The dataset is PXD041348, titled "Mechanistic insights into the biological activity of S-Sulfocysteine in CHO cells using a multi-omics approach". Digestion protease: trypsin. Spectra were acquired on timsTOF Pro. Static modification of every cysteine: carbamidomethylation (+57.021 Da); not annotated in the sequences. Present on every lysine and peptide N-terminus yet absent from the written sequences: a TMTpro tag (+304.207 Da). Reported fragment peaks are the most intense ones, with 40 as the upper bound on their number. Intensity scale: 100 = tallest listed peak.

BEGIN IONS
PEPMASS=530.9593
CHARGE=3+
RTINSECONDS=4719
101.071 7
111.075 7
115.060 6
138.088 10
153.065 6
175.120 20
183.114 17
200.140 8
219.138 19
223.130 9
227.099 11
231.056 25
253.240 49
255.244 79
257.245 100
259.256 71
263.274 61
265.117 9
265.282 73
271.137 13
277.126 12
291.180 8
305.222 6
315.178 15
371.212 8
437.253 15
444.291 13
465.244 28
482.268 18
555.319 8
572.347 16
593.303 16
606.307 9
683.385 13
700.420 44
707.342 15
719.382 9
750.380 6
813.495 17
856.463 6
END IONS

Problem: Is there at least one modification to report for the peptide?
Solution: None.

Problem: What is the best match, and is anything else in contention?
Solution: {"CQNALQQVVAR": "99%"}

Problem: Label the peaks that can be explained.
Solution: {"immonium Q": 101.071, "y1": 175.120, "a1": 437.253, "y4": 444.291, "b1": 465.244, "y5-17": 555.319, "y5": 572.347, "b2": 593.303, "y6-17": 683.385, "y6": 700.420, "b3": 707.342, "y7": 813.495}

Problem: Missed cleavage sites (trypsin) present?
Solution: Missed sites: 0.

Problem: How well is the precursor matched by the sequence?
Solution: m/z (calc) = 530.9617; error = -4.5 ppm.

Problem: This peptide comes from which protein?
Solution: glutamine--fructose-6-phosphate transaminase (isomerizing) (LOC113839031, A0A9J7K3R0), residues 568 to 578.

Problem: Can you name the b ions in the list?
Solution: b1, b2 and b3.